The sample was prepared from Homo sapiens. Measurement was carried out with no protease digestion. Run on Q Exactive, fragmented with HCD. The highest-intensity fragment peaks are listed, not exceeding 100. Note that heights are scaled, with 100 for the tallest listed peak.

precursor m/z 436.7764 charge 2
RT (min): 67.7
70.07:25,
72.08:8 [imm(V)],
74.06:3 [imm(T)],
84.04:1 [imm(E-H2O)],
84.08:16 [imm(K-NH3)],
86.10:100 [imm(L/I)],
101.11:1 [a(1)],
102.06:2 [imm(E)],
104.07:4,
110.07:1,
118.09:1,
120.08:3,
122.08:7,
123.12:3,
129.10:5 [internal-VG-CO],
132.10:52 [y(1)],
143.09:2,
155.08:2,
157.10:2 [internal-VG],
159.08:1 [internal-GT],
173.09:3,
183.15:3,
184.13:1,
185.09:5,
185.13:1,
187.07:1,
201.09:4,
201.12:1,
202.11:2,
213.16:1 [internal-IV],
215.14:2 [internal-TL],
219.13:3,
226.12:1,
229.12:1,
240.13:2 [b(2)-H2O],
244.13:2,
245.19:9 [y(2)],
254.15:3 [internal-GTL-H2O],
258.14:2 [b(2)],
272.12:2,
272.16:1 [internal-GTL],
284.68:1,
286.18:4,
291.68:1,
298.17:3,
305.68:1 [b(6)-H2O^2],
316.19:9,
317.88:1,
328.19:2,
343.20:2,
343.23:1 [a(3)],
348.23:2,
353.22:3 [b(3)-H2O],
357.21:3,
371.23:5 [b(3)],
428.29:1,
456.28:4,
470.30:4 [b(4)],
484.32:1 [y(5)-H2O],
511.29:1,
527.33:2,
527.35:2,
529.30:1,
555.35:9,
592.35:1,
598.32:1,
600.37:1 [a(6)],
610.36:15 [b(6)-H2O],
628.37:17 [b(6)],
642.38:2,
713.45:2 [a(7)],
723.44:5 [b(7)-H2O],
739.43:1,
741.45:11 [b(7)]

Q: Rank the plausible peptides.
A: KEIVGTLL - 90%
Likely co-fragmented peptide: KDIVVPSL (2+, m/z 435.77): 219.13 [y(2)] | 244.13 [b(2)] | 316.19 [y(3)] | 357.21 [b(3)] | 456.28 [b(4)] | 555.35 [b(5)] | 739.43 [b(7)]